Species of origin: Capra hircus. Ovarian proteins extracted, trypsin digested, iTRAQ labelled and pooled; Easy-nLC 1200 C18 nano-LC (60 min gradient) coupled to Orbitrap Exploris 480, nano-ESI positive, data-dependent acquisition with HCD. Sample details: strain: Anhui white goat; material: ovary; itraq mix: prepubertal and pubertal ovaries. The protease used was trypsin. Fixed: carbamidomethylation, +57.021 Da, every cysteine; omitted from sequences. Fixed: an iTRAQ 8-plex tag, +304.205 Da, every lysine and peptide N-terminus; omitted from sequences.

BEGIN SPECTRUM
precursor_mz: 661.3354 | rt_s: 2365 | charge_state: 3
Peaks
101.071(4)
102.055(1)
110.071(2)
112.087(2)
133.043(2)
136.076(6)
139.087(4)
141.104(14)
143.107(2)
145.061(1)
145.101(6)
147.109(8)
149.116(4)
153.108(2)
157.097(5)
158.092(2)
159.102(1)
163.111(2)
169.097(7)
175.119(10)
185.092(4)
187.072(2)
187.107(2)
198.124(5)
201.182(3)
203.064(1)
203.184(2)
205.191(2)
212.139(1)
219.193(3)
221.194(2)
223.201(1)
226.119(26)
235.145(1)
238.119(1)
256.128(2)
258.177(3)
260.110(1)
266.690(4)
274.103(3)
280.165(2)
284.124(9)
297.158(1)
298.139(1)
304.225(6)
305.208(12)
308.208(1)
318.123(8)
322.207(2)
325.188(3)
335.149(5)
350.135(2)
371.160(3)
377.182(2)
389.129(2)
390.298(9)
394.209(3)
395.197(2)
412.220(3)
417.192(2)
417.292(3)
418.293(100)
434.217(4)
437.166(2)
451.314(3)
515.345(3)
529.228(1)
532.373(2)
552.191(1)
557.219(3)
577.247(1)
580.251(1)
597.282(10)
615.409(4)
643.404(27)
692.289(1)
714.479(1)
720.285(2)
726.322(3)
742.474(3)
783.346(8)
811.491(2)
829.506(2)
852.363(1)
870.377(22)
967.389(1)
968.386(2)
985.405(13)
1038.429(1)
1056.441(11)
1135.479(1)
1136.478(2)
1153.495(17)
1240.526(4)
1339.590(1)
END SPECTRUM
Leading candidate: LPQVSPADSGEYVCR
Probability correct: 0.99
Other candidates: none in contention
Mods: only the fixed ones
Calculated monoisotopic mass: 1980.9882 Da
Bond coverage: 14 of 14
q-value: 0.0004
Measured neutral mass: 1980.984 Da
Residues whose order the peaks leave open: none
Peak annotations: 101.071 Q immonium, 102.055 E immonium, 112.087 R-NH3 immonium, 133.043 C(cam) immonium, 136.076 Y immonium, 141.104 int. PA-CO, 145.061 int. SG, 157.097 int. SP-CO, 158.092 y1-NH3, 169.097 int. PA, 175.119 y1, 185.092 int. SP, 187.072 int. AD, 187.107 int. VS, 198.124 int. PQ-CO, 203.064 int. DS, 226.119 int. PQ, 238.119 int. SPA-H2O, 256.128 int. SPA, 274.103 int. ADS, 284.124 int. PAD, 318.123 y2-NH3, 325.188 int. PQV, 335.149 y2, 350.135 int. GEY, 389.129 int. DSGE, 390.298 a1, 412.220 int. PQVS, 417.192 y3-NH3, 418.293 b1, 434.217 y3, 437.166 int. SGEY, 515.345 b2, 557.219 int. PADSGE, 577.247 y10^2+, 580.251 y4-NH3, 597.282 y4, 615.409 a3, 643.404 b3, 714.479 a4, 726.322 y5, 742.474 b4, 783.346 y6, 811.491 b5-H2O, 829.506 b5, 852.363 y7-H2O, 870.377 y7, 967.389 y8-H2O, 968.386 y8-NH3, 985.405 y8, 1038.429 y9-H2O, 1056.441 y9, 1135.479 y10-H2O, 1136.478 y10-NH3, 1153.495 y10, 1240.526 y11, 1339.590 y12